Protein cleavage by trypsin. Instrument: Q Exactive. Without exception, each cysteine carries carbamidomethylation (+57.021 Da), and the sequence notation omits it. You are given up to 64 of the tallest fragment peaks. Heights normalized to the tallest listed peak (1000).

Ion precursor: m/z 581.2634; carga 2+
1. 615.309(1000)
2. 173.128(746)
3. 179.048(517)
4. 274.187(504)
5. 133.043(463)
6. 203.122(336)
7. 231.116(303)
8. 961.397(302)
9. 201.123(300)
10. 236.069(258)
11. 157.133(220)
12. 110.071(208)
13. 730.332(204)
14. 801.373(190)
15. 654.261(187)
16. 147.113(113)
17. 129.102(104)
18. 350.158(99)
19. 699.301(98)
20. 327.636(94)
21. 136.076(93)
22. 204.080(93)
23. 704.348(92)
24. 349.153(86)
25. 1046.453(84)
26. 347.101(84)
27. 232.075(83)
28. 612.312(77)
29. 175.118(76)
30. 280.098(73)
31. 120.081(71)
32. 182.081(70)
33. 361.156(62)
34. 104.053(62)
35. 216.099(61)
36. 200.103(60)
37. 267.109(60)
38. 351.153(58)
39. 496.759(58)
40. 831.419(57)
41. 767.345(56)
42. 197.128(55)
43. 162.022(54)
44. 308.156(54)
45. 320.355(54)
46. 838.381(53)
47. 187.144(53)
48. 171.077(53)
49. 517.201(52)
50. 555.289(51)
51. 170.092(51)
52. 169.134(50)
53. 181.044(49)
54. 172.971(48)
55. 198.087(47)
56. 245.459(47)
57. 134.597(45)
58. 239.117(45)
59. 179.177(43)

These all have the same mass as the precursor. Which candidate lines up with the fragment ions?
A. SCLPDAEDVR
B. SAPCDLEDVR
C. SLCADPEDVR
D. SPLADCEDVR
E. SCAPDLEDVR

Chosen: C (SLCADPEDVR). The b and y ion matches total 4 for A, 2 for B, 9 for C, 2 for D and 2 for E.

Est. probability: 0.99
Assigned peaks: 133.043 [immonium C(cam)], 173.128 [a2], 175.118 [y1], 201.123 [b2], 274.187 [y2], 308.156 [y5++], 347.101 [CAD internal], 361.156 [b3], 615.309 [y5], 730.332 [y6], 801.373 [y7], 961.397 [y8]